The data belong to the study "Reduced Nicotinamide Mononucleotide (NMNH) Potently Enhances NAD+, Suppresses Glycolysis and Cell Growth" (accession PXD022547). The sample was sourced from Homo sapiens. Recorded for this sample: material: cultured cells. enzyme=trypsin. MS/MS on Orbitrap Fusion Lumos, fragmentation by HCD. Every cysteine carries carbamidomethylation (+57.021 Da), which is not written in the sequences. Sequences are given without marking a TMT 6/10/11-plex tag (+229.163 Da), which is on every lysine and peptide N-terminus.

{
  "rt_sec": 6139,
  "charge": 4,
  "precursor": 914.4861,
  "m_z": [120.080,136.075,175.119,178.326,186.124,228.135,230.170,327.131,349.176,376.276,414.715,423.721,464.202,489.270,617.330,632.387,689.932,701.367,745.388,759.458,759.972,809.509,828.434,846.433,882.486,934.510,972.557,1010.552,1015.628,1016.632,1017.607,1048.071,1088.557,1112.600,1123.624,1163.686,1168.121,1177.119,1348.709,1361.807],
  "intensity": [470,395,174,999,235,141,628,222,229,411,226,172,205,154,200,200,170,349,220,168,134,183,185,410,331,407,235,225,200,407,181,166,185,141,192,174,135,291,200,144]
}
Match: CVQQTIETIEENIGWMDKNFDKIR (confidence 99%)
Modifications: only the fixed ones
Formula: C152[13C]12H263N38[15N]3O48S2
Calculated monoisotopic mass: 3653.9154 Da
Mass error: -0.0 ppm
Share of listed intensity explained: 39%
Bond coverage: 12 of 23
From protein: Endoplasmic reticulum aminopeptidase 1 (ERAP1, Q9NZ08)
Location: 907-930
Taxon: Homo sapiens
Fragment ions: 120.080 (imm(F)), 175.119 (y1), 230.170 (intact tag), 489.270 (b2), 617.330 (b3), 689.932 (y7++), 745.388 (b4), 828.434 (b5-H2O), 846.433 (b5), 934.510 (y11++), 1048.071 (y13++), 1088.557 (b7), 1112.600 (y14++), 1168.121 (y15-H2O++), 1177.119 (y15++), 1348.709 (y18++)